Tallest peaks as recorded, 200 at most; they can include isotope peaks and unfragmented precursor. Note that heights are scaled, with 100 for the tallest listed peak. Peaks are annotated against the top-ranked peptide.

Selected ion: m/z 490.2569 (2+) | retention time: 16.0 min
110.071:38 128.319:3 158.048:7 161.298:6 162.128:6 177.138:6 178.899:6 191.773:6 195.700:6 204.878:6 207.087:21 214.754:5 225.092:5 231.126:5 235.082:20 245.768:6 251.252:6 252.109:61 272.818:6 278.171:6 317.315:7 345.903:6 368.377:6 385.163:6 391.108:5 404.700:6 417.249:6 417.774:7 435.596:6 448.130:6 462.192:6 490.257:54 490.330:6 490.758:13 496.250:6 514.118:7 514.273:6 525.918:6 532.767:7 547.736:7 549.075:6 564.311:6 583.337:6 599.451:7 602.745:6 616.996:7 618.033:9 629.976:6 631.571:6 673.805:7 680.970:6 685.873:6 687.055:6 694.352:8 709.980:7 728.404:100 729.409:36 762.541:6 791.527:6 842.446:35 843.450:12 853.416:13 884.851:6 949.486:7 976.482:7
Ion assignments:
ion	m/z
y6	728.404
y7 +N	842.446
b2 +HN	252.109
b2-NH3	235.082
prec 2+	490.257
Imm-H	110.071
prec 2+ isotope	490.758
y6 isotope	729.409
y7 isotope	843.450
Best candidate: HNPTQLNR (probable)
Elemental formula: C40H66N16O13
Calculated mass: 978.4995 Da
Precursor error: -0.3 ppm
Matched intensity: 50%
Protein's organism: Chlamydomonas reinhardtii
Precursor neutral mass: 978.499 Da

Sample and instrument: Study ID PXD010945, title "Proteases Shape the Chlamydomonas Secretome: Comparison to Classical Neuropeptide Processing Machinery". Source organism: Chlamydomonas reinhardtii. Recorded for this sample: material: soluble secretome of mating gametes; extract: SDS-PAGE gel slice, tryptic digest. The enzyme used for digestion was trypsin. Source instrument: Orbitrap Fusion.